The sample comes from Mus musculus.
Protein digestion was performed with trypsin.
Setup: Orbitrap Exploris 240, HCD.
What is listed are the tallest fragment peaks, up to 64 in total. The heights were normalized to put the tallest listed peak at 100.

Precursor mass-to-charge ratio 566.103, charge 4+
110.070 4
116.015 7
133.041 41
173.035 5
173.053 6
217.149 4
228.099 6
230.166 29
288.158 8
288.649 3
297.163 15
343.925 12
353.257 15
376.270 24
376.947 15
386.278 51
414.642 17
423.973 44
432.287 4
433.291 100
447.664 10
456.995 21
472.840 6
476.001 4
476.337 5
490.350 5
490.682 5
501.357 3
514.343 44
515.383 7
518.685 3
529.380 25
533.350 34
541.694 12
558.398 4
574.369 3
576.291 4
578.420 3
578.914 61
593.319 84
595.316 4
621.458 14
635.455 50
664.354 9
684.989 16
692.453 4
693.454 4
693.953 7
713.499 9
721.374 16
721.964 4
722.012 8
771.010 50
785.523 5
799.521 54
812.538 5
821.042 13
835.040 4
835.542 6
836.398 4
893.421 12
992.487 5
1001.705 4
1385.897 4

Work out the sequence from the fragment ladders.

Charge 4+ and m/z 566.103 put the neutral mass of the precursor at 2260.383 Da.

Take water plus a proton (19.018) as the start and read the y series from the C-terminus:
y1 376.270: +357.252 = K(+229.16)
y2 433.291: +57.021 = G
y3 593.319: +160.028 = C(+57.02)
y4 664.354: +71.035 = A
y5 721.374: +57.020 = G
y6 836.398: +115.024 = D
y7 893.421: +57.023 = G
y8 992.487: +99.066 = V
Going from the last y ion to the whole peptide (MH+): 1268.90 = a gap that this step does not resolve

That gives (1268.90 Da)VGDGAC[Carbamidomethyl]GK[TMT6plex]; these steps do not settle the rest.

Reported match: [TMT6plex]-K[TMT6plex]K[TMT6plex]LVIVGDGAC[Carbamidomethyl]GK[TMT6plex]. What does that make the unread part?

1268.90 = [TMT6plex]-K[TMT6plex]K[TMT6plex]LVI (calculated 1268.915)
Its calculated mass is 2260.411 Da, and the precursor gives 2260.383.

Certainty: 99%
Identified fragments: 133.04 = imm(C(cam)), 173.05 = GD internal, 217.15 = y2++, 230.17 = intact tag, 288.65 = y3-NH3++, 297.16 = y3++, 353.26 = b3+++, 376.27 = y1+, 386.28 = b4+++, 423.97 = b5+++, 433.29 = y2+, 457.00 = b6+++, 472.84 = b2++, 476.00 = b7+++, 476.34 = b7+++ M+1, 514.34 = b8+++, 529.38 = b3++, 533.35 = b9+++, 576.29 = y3-NH3+, 578.91 = b4++, 593.32 = y3+, 635.46 = b5++, 664.35 = y4+, 684.99 = b6++, 713.50 = b7++, 721.37 = y5+, 771.01 = b8++, 799.52 = b9++, 835.04 = b10++, 835.54 = b10++ M+1, 836.40 = y6+, 893.42 = y7+, 992.49 = y8+